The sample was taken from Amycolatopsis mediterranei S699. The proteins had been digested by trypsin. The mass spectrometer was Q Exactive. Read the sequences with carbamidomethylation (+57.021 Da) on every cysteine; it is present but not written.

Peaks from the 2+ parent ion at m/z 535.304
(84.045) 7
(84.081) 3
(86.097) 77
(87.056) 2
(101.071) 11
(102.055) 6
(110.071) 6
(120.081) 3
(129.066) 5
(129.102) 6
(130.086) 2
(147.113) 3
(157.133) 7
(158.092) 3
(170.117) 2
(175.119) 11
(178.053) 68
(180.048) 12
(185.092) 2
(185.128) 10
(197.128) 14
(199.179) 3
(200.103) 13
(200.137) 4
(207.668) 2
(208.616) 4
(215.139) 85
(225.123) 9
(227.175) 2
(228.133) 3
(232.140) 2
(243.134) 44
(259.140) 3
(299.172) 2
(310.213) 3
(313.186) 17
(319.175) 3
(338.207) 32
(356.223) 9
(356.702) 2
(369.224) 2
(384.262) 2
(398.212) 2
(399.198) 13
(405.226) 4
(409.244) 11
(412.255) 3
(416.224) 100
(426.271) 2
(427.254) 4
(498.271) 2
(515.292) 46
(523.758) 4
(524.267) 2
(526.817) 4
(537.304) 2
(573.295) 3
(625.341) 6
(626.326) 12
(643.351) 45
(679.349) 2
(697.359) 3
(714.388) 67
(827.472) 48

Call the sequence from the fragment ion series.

With a charge of 2+, the precursor at m/z 535.304 amounts to 1068.593 Da as a neutral molecule.

Take water plus a proton (19.018) as the start and read the y series from the C-terminus:
y1 175.119: +156.101 = R
y2 232.140: +57.021 = G
y3 319.175: +87.035 = S
y4 416.224: +97.049 = P
y5 515.292: +99.068 = V
y6 643.351: +128.059 = Q
y7 714.388: +71.037 = A
y8 827.472: +113.084 = L/I
The gap from the last y ion to the whole peptide (MH+) is 242.13, which corresponds to possibly E + L/I, or K + N (order not shown)

b series, N-terminal residue first, counted from a proton (1.007):
b2 243.134: +242.127 = possibly E + L/I, or K + N (order not shown)
b4 427.254: +184.120 = possibly A + L/I (order not shown)

The steps fix <gap 242.127>LAQVPSGR, where a mass stands for residues that they leave open. Any L could be I.

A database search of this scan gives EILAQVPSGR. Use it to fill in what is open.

242.127: EI, 242.127 by calculation
Whole peptide: calculated 1068.593 Da, measured 1068.593.

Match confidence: high
Matched peaks:
* 416.22 = y4
* 215.14 = a2
* 86.10 = imm L/I
* 714.39 = y7
* 827.47 = y8
* 515.29 = y5
* 643.35 = y6
* 243.13 = b2
* 338.21 = b3-H2O
* 313.19 = int. LAQ
* 197.13 = int. VP
* 399.20 = y4-NH3
* 200.10 = int. AQ
* 626.33 = y6-NH3
* 409.24 = b4-H2O
* 175.12 = y1
* 101.07 = imm Q
* 185.13 = int. LA
* 225.12 = b2-H2O
* 157.13 = int. LA-CO
* 84.05 = imm E-H2O
* 625.34 = y6-H2O
* 102.06 = a1
* 200.14 = int. QV-CO
* 427.25 = b4
* 697.36 = y7-NH3
* 228.13 = int. QV
* 158.09 = y1-NH3
* 319.18 = y3
* 199.18 = int. IL-CO
* 412.26 = int. LAQV
* 398.21 = y4-H2O
* 232.14 = y2
* 299.17 = int. AQV
* 426.27 = int. ILAQ
* 537.30 = b5-H2O
* 498.27 = y5-NH3
* 227.18 = int. IL
* 185.09 = int. PS